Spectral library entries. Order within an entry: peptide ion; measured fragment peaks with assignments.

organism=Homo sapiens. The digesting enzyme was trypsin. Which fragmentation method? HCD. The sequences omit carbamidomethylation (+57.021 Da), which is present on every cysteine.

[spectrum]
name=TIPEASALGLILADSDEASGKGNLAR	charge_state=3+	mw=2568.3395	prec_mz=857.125
|mass/charge|intensity|annotation|
|:-:|:-:|:-:|
|1616.80|0.07||
|1503.74|0.16|y15|
|1392.64|0.08||
|1390.65|0.25|y14|
|1319.62|0.19|y13|
|1204.59|0.15|y12|
|1117.55|0.07|y11|
|1002.53|0.09|y10|
|950.50|0.07|y19²⁺|
|893.96|0.18|y18²⁺|
|873.50|0.12|y9|
|852.48|0.09||
|808.91|0.13|y16²⁺|
|802.45|0.15|y8|
|786.08|0.07||
|752.37|0.15|y15²⁺|
|739.39|0.12||
|715.42|0.12|y7|
|695.83|0.07|y14²⁺|
|569.29|0.11|PEASAL internal|
|541.30|0.10||
|530.30|0.17|y5|
|456.21|0.14|PEASA internal|
|438.20|0.09||
|385.17|0.09|PEAS internal|
|367.16|0.14||
|298.14|0.38|PEA internal|
|284.20|0.17|a3|
|227.10|0.53|PE internal|
|215.14|0.17|b2|
|212.10|0.08||
|199.18|0.07||
|199.11|0.31|PE-CO internal|
|187.14|1.00|a2|
|175.12|0.16|y1|
|173.13|0.13||
|136.08|0.07||
|129.10|0.11||
|120.08|0.25||
|101.07|0.13||
Chance of being right: 0.99

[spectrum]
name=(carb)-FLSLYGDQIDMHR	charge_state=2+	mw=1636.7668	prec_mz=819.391
|mass/charge|intensity|annotation|
|:-:|:-:|:-:|
|1447.70|0.06|y12|
|1334.62|0.40|y11|
|1317.59|0.04|y11-NH3|
|1247.58|0.20|y10|
|1134.50|0.88|y9|
|1117.47|0.07|y9-NH3|
|971.44|0.88|y8|
|954.41|0.07|y8-NH3|
|914.42|0.16|y7|
|799.39|0.39|y6|
|782.36|0.09|y6-NH3|
|671.33|0.12|y5|
|567.75|0.08|y9²⁺|
|558.25|0.23|y4|
|541.22|0.07|y4-NH3|
|486.27|0.17|b4-H2O|
|464.18|0.05|YGDQ internal|
|443.22|0.58|y3|
|426.19|0.04|y3-NH3|
|391.20|0.24|b3|
|373.19|1.00|b3-H2O|
|356.16|0.07||
|348.19|0.10||
|330.18|0.35||
|330.17|0.06||
|312.18|0.13|y2|
|312.16|0.10||
|304.17|0.55|b2|
|296.20|0.10||
|295.15|0.08|y2-NH3|
|261.16|0.11||
|233.16|0.12||
|201.12|0.11|LS internal|
|191.08|0.81|b1|
|183.11|0.05|LS-H2O internal|
|175.12|0.29|y1|
|173.13|0.12|LS-CO internal|
|163.09|0.56|a1|
|136.08|0.16|imm(Y)|
|120.08|0.16|imm(F)|
Chance of being right: 0.99

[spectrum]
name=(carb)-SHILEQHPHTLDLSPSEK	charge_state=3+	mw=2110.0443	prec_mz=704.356
|mass/charge|intensity|annotation|
|:-:|:-:|:-:|
|1223.63|0.68|y11|
|1126.58|0.20|y10|
|1122.55|0.14|b9|
|1050.51|0.20||
|989.51|0.36|y9|
|922.98|0.50|y16²⁺+i|
|922.48|0.37|y16²⁺|
|917.51|0.21||
|888.46|0.30|y8|
|881.38|0.15||
|866.44|0.74|b15-NH3²⁺|
|865.94|0.60|y15²⁺|
|850.39|0.16||
|809.40|0.14|y14²⁺|
|775.38|0.15|y7|
|751.38|0.23|b6|
|736.37|0.24|y13-NH3²⁺|
|735.36|0.18||
|698.69|0.18|precursor-NH3³⁺|
|690.02|0.20||
|661.35|0.35|y17³⁺+i|
|661.01|0.20|y17³⁺|
|660.35|0.36|y6|
|623.32|0.17|b5|
|621.34|0.15||
|612.32|0.28|y11²⁺|
|610.31|0.30||
|609.80|0.20||
|603.32|0.21|y11-H2O²⁺|
|588.30|0.18||
|547.27|0.18|y5|
|494.27|0.18|b4|
|460.24|0.62|y4|
|381.19|0.68|b3|
|353.19|0.18|a3|
|338.18|0.29||
|268.10|1.00|b2|
|250.09|0.44|b2-H2O|
|235.12|0.31|HP internal|
|225.10|0.45||
Chance of being right: 0.99

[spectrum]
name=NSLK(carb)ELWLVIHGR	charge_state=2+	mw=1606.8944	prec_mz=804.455
|mass/charge|intensity|annotation|
|:-:|:-:|:-:|
|1293.74|0.11|y10|
|1276.72|0.20|y10-NH3|
|1250.74|0.25||
|1154.58|0.08||
|1122.64|0.86|y9|
|1104.63|0.07|y9-H2O|
|1083.55|0.14||
|993.60|0.70|y8|
|913.44|0.09||
|880.52|1.00|y7|
|694.44|0.67|y6|
|615.31|0.07|b5|
|598.28|0.09|b5-NH3|
|581.35|0.48|y5|
|572.30|0.08||
|486.27|0.07|b4|
|482.28|0.49|y4|
|469.24|0.10|b4-NH3|
|465.26|0.06|y4-NH3|
|414.23|0.08|LK(carb)E internal|
|397.21|0.09||
|369.20|0.50|y3|
|352.17|0.12|y3-NH3|
|332.19|0.13||
|315.17|0.40|b3|
|301.15|0.06|K(carb)E internal|
|298.14|0.11|b3-NH3|
|297.16|0.24|b3-H2O|
|287.17|0.06|a3|
|285.19|0.07|LK(carb) internal|
|284.12|0.12||
|232.14|0.30|y2|
|202.08|0.44|b2|
|184.07|0.09|b2-H2O|
|175.12|0.15|y1|
|174.09|0.19|a2|
|159.09|0.06|imm(W)|
|129.10|0.17||
|127.09|0.30||
|110.07|0.06|imm(H)|
Chance of being right: 0.99